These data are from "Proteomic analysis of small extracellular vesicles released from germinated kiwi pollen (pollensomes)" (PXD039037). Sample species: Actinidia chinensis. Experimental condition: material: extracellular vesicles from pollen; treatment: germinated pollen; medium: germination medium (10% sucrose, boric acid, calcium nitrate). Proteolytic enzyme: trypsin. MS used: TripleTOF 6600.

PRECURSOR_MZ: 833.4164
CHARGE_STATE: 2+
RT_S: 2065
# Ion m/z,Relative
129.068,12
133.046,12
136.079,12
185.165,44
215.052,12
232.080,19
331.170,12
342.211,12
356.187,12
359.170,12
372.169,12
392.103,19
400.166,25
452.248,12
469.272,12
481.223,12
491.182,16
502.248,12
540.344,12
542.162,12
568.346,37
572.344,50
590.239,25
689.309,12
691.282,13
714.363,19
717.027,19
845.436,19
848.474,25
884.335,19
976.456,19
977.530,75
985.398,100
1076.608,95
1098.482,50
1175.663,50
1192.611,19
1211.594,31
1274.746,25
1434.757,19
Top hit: AC[Carbamidomethyl]C[Carbamidomethyl]VVVEYLPGGTLK
Certainty: near certain
Also possible: n/a
Modifications: carbamidomethylation on C2 and carbamidomethylation on C3
Monoisotopic mass: 1664.8266 Da
Mass error: -5.0 ppm
Matched intensity: 41%
Bond coverage: 7 of 14
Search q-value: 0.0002
Residues the ladder does not order: A1-C2, Y8-L9, P10-K15
Ion assignments:
immonium Y 136.079
b3 392.103
b4 491.182
y6 572.344
b5 590.239
b6 689.309
y8 848.474
y9 977.530
y10 1076.608
y11 1175.663
y12 1274.746
y13 1434.757